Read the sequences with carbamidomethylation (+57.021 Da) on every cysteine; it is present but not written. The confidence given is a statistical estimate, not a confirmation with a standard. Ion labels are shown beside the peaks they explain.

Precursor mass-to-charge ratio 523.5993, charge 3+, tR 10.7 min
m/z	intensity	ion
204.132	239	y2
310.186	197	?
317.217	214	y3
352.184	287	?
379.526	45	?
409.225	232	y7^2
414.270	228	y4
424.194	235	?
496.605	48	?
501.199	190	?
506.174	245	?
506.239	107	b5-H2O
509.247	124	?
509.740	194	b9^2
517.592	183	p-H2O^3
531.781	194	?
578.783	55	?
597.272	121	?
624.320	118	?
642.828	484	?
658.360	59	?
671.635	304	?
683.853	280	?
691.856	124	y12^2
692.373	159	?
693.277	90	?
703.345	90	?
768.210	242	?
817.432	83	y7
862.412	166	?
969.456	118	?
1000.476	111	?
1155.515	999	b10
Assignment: GEVHTVEHEHPLGK
Match confidence: good, 85%
Also possible: none of these - speculative, 15%
Precursor error: +1.1 ppm | Share of listed intensity explained: 40% | Bonds covered: 6 of 13 | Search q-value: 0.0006 | Neutral mass: 1567.776 Da | Cleavage: one end was not made by the enzyme | Order not shown by the fragments: G1-E2, V3-E7, H8-E9, G13-K14

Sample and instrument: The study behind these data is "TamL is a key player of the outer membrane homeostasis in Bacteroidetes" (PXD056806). organism=Flavobacterium johnsoniae. Experimental condition: medium: CYE medium. Enzymatic digestion was performed using trypsin. The instrument used was timsTOF Pro.